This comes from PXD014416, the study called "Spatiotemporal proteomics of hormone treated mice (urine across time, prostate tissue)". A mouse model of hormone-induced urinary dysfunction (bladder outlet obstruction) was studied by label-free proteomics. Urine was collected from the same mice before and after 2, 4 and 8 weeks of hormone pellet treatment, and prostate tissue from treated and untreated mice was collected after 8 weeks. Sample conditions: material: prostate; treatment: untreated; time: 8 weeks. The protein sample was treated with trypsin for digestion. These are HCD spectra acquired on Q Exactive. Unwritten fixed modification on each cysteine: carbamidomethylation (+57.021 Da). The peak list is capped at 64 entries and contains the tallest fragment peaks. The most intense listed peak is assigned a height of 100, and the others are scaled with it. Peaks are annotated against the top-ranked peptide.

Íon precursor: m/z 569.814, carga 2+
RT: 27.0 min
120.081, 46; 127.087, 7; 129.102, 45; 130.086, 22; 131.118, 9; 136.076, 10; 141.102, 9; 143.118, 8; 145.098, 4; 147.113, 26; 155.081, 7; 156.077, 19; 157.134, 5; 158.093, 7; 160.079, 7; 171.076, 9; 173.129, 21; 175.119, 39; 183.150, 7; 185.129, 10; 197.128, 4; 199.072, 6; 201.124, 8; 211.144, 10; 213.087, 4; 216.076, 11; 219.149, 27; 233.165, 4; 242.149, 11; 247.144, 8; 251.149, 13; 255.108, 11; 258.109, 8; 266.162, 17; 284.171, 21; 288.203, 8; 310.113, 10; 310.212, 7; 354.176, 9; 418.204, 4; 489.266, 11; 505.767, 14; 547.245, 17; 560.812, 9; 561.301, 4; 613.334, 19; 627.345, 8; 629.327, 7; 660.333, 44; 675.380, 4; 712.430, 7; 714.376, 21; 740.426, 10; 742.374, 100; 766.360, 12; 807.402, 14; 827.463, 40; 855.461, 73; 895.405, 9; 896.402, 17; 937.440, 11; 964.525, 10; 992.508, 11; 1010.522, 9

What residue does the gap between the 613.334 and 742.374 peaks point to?
Observed 129.040, residue mass 129.043, matched to glutamate (E).

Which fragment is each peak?
y1 +K = 147.113 | y2 +H = 284.171 | b5 = 613.334 | b6 +E = 742.374 | b7 +L = 855.461 | b8 +H = 992.508 | y1-H2O = 129.102 | y1-NH3 = 130.086 | y2-H2O = 266.162 | b2-NH3 = 255.108 | b3-NH3 = 354.176 | a6 = 714.376 | a7 = 827.463 | a8 = 964.525 | prec-H2O^2 = 560.812 | prec-NH3^2 = 561.301

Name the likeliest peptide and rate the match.
DRVLEELHK
Confidence: near certain
Lower-ranked matches: none

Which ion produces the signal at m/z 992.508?
At m/z 992.508 the ion is b8, which denotes the first 8 residues (DRVLEELH), charge 1+.